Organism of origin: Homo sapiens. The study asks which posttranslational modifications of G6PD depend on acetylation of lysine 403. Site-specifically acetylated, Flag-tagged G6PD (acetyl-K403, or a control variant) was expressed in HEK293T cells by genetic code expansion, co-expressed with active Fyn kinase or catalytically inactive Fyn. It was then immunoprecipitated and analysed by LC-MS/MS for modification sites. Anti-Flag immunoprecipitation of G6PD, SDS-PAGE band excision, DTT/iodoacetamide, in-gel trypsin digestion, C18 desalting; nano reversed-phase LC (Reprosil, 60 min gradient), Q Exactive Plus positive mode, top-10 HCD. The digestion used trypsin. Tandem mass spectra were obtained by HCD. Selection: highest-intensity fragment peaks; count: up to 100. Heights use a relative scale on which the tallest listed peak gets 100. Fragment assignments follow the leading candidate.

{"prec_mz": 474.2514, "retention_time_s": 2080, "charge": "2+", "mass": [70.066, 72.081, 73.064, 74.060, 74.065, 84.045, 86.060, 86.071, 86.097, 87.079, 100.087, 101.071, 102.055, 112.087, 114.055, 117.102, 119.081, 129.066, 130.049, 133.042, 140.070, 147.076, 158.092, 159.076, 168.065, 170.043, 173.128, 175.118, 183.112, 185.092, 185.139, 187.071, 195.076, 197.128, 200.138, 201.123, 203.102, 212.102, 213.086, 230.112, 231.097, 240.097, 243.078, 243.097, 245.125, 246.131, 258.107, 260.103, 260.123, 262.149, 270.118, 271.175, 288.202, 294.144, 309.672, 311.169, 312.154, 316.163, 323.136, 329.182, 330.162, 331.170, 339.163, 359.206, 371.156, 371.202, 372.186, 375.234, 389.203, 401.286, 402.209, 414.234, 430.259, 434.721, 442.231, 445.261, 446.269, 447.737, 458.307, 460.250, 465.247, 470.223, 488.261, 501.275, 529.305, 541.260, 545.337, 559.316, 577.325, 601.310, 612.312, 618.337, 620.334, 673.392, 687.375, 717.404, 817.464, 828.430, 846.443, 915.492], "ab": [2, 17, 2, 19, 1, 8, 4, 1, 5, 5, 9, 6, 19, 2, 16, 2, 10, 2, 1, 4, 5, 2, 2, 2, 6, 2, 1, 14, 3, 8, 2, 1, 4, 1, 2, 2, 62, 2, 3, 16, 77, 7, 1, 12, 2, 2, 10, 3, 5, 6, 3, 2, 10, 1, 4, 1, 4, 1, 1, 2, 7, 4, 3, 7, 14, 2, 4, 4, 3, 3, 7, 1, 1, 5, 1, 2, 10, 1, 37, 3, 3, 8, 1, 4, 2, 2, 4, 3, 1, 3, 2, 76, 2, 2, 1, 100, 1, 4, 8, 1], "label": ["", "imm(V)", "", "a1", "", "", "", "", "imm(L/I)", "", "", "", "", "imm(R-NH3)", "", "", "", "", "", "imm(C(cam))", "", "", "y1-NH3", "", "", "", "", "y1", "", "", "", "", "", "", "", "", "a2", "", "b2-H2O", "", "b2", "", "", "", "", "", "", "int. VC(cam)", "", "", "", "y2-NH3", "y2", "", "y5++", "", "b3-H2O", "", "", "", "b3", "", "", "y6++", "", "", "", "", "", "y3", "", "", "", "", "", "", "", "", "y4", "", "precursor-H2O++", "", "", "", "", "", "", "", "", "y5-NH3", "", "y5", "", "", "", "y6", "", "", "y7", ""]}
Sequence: TQ(deam)VC(cam)GILR
Probability correct: 99%
PTMs: deamidation on Q2 and carbamidomethylation on C4
Formula: C39H70N12O13S
Calculated monoisotopic mass: 946.4906 Da
Mass error: -2.5 ppm
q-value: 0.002
Protein match: Glucose-6-phosphate 1-dehydrogenase (G6PD, P11413)
Organism: Homo sapiens
Residues the ladder does not order: none